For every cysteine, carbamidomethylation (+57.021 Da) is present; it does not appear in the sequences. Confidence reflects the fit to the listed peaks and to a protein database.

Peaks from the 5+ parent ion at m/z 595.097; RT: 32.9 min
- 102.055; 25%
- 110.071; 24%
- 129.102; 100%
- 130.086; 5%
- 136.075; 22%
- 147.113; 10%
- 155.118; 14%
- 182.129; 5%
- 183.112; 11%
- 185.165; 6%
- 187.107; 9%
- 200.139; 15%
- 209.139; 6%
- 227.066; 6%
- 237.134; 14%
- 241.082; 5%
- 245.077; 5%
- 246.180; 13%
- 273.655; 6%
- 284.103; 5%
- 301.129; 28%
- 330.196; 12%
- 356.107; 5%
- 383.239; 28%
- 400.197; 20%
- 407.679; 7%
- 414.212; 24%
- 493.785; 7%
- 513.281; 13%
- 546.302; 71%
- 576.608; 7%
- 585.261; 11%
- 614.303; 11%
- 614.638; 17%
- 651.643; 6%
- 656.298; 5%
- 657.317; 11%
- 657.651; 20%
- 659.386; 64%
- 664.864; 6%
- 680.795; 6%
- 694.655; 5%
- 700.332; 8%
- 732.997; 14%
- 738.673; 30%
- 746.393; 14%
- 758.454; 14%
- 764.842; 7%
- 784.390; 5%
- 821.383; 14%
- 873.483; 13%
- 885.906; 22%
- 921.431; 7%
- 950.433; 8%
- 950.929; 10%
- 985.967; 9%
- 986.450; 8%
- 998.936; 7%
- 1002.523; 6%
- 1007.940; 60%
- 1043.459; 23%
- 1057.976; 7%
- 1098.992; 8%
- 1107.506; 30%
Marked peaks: y1 147.11, y2 246.18, y3 383.24, y4 546.30, y4++ 273.66, y5 659.39, y5++ 330.20, y6 758.45, y7 873.48, y8 1002.52, b2 200.14, b7 784.39, b16+++ 576.61, b17+++ 614.30, b18+++ 657.32, b19+++ 700.33, b20++ 1107.51, b20+++ 738.67, y1-H2O 129.10, y1-NH3 130.09, b2-H2O 182.13, b2-NH3 183.11, b20-NH3++ 1098.99, internal HV-CO 209.14, internal DE-H2O 227.07, internal HV 237.13, internal DE 245.08, internal YH 301.13, internal YHV 400.20, internal IYH 414.21, internal VIYH 513.28, internal PSRDE 585.26, imm(E) 102.06, imm(H) 110.07, imm(Y) 136.08, b17+++ isotope 614.64, b18+++ isotope 657.65
Best hit: KAPSRDEPCSSTSRPALEEDVIYHVK (prob. 90%)
PTMs: only the fixed ones | Elemental formula: C126H203N37O44S | Matched intensity: 71% | Bonds covered: 12 of 25 | Organism: Homo sapiens | Neutral mass: 2970.449 Da | Order not fixed by the main ion series: K1-A2, P3-E7, P8-A16

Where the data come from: Material from Homo sapiens was analysed. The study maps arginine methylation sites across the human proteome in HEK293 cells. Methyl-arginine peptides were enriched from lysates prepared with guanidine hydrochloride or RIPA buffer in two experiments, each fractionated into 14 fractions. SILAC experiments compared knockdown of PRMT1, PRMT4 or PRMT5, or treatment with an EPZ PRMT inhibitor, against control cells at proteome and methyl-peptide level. Sample conditions: strain: HEK293; material: cells; extract: total proteome; method: SILAC labelling; fraction: 05. Proteins were subjected to digestion with trypsin. Fragmentation type: HCD.